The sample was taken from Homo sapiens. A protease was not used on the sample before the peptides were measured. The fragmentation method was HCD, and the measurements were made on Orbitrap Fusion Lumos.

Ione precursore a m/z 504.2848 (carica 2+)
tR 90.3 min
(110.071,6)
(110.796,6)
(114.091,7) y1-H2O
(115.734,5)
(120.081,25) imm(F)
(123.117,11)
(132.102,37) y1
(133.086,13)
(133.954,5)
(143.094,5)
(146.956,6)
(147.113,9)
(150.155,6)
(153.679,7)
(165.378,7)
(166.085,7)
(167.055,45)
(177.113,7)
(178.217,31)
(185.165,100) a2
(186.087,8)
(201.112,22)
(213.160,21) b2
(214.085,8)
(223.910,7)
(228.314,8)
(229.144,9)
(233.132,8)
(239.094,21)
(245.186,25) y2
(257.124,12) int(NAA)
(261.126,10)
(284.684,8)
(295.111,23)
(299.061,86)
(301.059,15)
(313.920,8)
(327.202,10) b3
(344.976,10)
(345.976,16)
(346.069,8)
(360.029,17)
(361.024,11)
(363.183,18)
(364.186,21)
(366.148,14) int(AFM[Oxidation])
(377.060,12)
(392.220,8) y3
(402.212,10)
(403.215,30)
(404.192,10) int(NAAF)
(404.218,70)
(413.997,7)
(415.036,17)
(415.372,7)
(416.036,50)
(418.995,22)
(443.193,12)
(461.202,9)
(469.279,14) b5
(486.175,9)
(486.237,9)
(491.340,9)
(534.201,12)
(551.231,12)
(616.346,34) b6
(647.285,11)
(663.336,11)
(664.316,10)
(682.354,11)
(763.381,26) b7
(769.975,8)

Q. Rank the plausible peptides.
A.
1. VINAAFM[Oxidation]LL, very strong, 99%

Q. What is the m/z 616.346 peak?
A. The ion b6 accounts for m/z 616.346: the first 6 residues (VINAAF), charge 1+.

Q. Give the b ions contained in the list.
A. b2, b3, b5, b6 and b7.

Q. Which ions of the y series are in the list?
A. y1, y2 and y3.